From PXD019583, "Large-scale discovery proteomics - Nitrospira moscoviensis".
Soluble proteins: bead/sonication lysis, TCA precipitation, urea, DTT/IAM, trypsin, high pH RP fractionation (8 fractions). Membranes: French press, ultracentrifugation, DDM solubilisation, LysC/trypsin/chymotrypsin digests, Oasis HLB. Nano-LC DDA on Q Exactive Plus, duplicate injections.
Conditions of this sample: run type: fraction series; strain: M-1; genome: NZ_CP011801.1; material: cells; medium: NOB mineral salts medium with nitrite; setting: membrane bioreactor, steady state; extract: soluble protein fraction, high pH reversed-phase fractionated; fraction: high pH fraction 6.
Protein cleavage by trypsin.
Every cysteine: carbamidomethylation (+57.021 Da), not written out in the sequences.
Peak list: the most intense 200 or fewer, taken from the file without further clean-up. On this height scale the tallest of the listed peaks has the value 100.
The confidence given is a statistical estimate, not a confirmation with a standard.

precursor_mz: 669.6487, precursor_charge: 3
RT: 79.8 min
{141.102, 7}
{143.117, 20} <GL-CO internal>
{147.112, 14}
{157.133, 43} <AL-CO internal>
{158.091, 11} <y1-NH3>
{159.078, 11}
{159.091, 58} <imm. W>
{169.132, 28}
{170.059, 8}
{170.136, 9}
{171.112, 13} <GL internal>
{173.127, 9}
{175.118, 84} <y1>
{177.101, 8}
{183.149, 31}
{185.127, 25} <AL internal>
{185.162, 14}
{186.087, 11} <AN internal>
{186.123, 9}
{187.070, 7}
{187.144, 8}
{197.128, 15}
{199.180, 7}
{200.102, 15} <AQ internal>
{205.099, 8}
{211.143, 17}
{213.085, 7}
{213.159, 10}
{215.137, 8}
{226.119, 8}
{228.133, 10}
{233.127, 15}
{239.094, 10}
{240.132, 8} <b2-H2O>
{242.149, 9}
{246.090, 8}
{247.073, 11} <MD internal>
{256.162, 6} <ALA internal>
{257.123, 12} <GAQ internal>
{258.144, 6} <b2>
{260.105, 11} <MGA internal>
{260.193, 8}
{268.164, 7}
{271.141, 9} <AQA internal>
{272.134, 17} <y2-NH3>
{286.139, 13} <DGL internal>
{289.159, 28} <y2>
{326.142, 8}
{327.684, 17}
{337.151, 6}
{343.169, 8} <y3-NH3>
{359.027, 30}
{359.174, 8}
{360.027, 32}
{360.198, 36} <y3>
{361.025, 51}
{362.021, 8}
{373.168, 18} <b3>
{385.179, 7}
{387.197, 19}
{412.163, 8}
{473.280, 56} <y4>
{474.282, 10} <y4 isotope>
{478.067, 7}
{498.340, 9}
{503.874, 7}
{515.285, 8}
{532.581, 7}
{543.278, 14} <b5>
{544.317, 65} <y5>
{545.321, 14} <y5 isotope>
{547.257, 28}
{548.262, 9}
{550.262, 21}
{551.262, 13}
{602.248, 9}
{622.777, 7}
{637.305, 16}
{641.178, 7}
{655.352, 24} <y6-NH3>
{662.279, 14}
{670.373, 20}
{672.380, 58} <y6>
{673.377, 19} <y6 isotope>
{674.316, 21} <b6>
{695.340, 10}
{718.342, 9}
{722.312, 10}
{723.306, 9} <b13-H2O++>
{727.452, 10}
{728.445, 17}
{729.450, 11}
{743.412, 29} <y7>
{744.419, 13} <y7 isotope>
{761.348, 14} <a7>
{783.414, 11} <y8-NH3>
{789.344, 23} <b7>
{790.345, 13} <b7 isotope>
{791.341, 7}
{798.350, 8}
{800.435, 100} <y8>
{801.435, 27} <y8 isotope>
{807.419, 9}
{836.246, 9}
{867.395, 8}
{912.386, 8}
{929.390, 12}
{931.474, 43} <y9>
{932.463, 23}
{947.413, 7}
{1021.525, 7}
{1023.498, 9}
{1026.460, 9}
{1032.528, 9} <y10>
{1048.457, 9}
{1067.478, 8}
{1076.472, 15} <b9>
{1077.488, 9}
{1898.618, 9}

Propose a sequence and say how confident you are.
KEDGLMDWTMGAQALANR
Posterior probability: 99%

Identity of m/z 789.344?
The annotation at m/z 789.344 is b7, which stands for the first 7 residues (KEDGLMD), charge 1+.

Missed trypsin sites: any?
Missed after K1; count 1.